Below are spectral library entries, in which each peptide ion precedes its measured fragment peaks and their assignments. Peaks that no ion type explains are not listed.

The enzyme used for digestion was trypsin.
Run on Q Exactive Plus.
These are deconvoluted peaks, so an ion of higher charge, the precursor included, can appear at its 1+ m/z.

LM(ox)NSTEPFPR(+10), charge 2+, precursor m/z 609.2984
1) 84.0451 167 (Imm-E-H2O)
2) 86.0972 999 (Imm-L/I)
3) 87.0561 91 (Imm-N)
4) 102.0555 144 (Imm-E)
5) 120.0812 161 (Imm-F)
6) 197.1285 108 (b(2)-CH4SO)
7) 261.1256 73 (b(2))
8) 282.1812 89 (y(2))
9) 526.3015 400 (y(4))
10) 756.3890 66 (y(6))
11) 843.4178 68 (y(7))
12) 957.4656 467 (y(8))
Confidence in the match: confident